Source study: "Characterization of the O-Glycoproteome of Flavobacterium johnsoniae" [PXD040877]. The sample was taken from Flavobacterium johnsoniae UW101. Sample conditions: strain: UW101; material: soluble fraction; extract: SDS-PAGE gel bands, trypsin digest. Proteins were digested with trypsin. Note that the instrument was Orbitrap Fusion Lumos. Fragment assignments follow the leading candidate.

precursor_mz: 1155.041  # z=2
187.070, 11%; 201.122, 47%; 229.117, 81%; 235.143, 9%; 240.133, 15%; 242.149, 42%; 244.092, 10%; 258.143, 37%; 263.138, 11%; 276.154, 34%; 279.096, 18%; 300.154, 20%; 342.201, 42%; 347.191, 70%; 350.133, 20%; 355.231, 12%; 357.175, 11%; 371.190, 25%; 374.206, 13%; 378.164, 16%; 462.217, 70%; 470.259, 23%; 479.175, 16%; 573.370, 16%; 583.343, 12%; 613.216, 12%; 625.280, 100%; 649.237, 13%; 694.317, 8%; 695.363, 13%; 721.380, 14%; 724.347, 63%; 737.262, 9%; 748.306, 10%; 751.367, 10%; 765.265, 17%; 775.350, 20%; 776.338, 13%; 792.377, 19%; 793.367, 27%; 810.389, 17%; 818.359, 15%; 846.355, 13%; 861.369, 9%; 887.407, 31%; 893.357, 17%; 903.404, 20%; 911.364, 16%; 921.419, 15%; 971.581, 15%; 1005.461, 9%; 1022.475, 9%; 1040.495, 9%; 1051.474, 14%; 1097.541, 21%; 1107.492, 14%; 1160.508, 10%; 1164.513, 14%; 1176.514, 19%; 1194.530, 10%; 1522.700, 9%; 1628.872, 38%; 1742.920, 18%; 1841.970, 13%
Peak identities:
  187.07 internal DA
  201.12 a2
  229.12 b2
  235.14 internal YV-CO
  242.15 internal LQ
  258.14 y2-H2O
  263.14 internal YV
  276.15 y2
  279.10 internal YD
  342.20 b3
  347.19 y3
  350.13 internal YDA
  355.23 internal LLQ
  374.21 internal PLY
  378.16 internal VYD
  462.22 y4
  470.26 b4
  479.18 internal YDAE
  583.34 b5
  625.28 y5
  724.35 y6
  751.37 internal PLYVYD
  775.35 b7-H2O
  776.34 b7-NH3
  793.37 b7
  887.41 y7
  903.40 b8-H2O
  921.42 b8
  1097.54 y9
  1107.49 b10-H2O
  1194.53 b11-H2O
Peptide call: DLLQLADQFGSPLYVYDAEK + an aluminium ion in place of three protons (+23.958 Da) (site open) - 90%
Protein match: Diaminopimelate decarboxylase (lysA, A5FHY9); Species: Flavobacterium johnsoniae; Precursor neutral mass: 2308.067 Da